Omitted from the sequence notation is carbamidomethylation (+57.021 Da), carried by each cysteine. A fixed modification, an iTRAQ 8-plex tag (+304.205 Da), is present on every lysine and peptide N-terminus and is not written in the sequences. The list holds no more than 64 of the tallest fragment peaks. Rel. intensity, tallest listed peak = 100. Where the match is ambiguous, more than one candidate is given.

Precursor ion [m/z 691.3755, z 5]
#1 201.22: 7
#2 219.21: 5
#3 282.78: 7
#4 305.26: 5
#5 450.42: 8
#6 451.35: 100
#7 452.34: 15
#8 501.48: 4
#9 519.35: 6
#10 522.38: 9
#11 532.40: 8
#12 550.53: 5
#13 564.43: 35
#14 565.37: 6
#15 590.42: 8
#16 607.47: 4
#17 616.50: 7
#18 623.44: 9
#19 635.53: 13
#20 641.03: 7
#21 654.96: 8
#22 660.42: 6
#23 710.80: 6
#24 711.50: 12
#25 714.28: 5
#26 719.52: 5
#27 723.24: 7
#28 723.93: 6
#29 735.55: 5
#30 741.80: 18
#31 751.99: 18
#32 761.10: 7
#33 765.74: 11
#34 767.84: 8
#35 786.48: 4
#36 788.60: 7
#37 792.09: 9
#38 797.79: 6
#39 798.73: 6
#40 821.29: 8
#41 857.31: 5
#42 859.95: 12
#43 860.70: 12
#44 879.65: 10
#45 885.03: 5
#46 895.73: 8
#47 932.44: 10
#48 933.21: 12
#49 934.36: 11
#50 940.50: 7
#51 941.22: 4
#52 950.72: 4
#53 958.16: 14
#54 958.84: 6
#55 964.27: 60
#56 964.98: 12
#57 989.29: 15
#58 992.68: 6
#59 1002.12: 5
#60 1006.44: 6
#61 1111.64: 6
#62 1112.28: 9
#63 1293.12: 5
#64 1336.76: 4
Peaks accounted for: {"282.78": "y2++", "451.35": "y1", "452.34": "y1 isotope", "519.35": "b2", "532.40": "b7++", "564.43": "y2", "565.37": "y2 isotope", "590.42": "b3", "616.50": "y9++", "635.53": "y3", "719.52": "b4", "798.73": "y4", "821.29": "y18+++", "859.95": "b13++", "879.65": "b5", "992.68": "b6", "1111.64": "b15++"}
Candidates: {"TIAECLADELINAAKGSSN[Deamidated]SYAIK": "55%", "TIAECLADELIN[Deamidated]AAKGSSNSYAIK": "20%", "TIAECLADELINAAKGSSNSYAIK isolated at M+1": "5%", "none of these": "20%"}
Measured neutral mass: 3451.841 Da

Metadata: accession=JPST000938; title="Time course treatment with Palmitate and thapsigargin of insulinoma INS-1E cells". Derived from Rattus rattus. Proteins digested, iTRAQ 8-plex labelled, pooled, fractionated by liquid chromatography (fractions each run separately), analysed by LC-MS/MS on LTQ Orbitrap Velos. The digesting enzyme was trypsin. Instrument and fragmentation method: LTQ Orbitrap Velos, CID. Low-resolution MS/MS; allow 0.5 m/z on fragment masses.